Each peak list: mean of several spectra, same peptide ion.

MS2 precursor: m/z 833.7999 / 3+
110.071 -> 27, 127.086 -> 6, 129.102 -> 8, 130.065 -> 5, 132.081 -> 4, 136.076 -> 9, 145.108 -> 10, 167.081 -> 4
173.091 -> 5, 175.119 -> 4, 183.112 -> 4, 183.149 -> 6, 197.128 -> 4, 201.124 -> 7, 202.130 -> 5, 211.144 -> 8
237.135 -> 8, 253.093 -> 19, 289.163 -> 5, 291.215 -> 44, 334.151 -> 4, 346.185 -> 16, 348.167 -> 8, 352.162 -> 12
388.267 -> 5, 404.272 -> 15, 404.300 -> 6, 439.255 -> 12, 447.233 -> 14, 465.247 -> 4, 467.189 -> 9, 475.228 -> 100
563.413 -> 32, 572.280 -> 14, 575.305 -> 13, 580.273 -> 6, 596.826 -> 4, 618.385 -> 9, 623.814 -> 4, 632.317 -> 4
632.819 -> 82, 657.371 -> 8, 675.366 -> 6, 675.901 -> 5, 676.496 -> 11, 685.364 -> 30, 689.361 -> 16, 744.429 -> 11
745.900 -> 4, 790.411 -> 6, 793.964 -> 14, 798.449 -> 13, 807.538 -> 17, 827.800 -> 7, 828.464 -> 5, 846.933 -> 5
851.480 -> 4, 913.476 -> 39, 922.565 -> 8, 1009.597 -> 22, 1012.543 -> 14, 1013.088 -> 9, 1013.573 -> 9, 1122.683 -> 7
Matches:
1) (+144.10)-GSGEPLIDVHDLISDMIK(+144.10)K(+144.10) (secure, 99%)
Monoisotopic mass: 2498.3780 Da; Cleavages seen: 18 of 18; Stretches of unproven order: none
Fragment annotation: 110.07 is imm(H), 145.11 is tag ion, 183.11 is int(IS-H2O), 183.15 is int(PL-CO), 201.12 is int(IS), 202.13 is b1, 211.14 is int(PL), 237.14 is int(VH), 253.09 is int(HD), 289.16 is b2, 291.22 is y1, 346.19 is b3, 352.16 is int(DVH), 404.27 is y4++, 439.26 is int(PLID), 447.23 is a4, 465.25 is int(IDVH), 467.19 is int(DVHD), 475.23 is b4, 563.41 is y2, 572.28 is b5, 575.31 is b10++, 618.39 is y8++, 623.81 is b11-H2O++, 632.82 is b11++, 657.37 is a6, 675.90 is y9++, 676.50 is y3, 685.36 is b6, 689.36 is b12++, 744.43 is y10++, 745.90 is b13++, 793.96 is y11++, 798.45 is b7, 807.54 is y4, 827.80 is precursor-H2O+++, 846.93 is b15++, 851.48 is y12++, 913.48 is b8, 922.57 is y5, 1009.60 is y6, 1012.54 is b9, 1013.09 is y15++, 1013.57 is y15++ isotope, 1122.68 is y7

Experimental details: The sample was taken from Plasmodium falciparum. Frag. method: HCD.